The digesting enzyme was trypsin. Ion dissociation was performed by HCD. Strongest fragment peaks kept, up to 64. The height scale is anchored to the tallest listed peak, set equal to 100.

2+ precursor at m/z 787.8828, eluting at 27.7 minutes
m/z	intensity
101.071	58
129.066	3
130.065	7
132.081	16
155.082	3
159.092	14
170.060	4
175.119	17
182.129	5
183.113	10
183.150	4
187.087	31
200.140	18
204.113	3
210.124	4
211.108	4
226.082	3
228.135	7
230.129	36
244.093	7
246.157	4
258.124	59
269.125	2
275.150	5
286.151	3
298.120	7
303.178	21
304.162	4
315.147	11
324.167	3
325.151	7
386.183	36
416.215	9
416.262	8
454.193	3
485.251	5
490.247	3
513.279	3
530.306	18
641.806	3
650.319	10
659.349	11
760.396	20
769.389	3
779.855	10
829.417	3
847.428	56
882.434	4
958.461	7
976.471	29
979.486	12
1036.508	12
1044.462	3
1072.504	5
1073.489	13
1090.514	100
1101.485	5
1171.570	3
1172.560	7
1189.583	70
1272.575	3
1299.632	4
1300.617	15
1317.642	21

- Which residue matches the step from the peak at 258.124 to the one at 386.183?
  That is a gap of 128.059, so it matches glutamine (Q) (residue mass 128.059).

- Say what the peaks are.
  - 175.119: y1
- 246.157: y2
- 303.178: y3
- 416.262: y4
- 530.306: y5
- 659.349: y6
- 760.396: y7
- 847.428: y8
- 976.471: y9
- 1090.514: y10
- 1189.583: y11
- 1317.642: y12
- 258.124: b2
- 386.183: b3
- 485.251: b4
- 286.151: y3-NH3
- 513.279: y5-NH3
- 829.417: y8-H2O
- 958.461: y9-H2O
- 1072.504: y10-H2O
- 1073.489: y10-NH3
- 1171.570: y11-H2O
- 1172.560: y11-NH3
- 1299.632: y12-H2O
- 1300.617: y12-NH3
- 650.319: y12-H2O++
- 230.129: a2
- 129.066: internal GA
- 200.140: internal QV-CO
- 226.082: internal NE-H2O
- 228.135: internal QV
- 244.093: internal NE
- 315.147: internal WQ
- 101.071: imm. Q
- 159.092: imm. W

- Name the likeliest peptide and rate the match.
  AWQVNESTENIGAR (99%)

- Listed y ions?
  y1, y2, y3, y4, y5, y6, y7, y8, y9, y10, y11 and y12.